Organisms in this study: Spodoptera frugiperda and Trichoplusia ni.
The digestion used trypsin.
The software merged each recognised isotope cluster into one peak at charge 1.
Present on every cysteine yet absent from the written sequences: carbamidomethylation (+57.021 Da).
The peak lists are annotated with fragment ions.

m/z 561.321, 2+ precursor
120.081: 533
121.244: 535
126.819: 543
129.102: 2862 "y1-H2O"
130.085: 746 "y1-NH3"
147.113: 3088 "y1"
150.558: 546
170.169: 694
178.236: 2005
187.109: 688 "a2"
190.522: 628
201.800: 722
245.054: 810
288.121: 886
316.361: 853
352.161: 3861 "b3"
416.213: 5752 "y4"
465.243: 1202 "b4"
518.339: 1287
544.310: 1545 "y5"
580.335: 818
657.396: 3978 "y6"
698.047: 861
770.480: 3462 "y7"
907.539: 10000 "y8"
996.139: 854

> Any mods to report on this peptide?
None.

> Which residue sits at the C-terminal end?
Residue: lysine (K).

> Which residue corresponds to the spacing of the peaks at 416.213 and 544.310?
Between the peaks lies a gap of 128.097, matching lysine (K), for which the residue mass is 128.095.

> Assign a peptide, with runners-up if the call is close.
DVHILKPGDK
Assignment confidence: 0.99

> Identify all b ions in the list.
b3 and b4.

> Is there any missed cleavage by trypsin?
The peptide contains none.

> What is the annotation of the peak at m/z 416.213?
m/z: 416.213 | Ion: y4 | Description: the last 4 residues (PGDK), charge 1+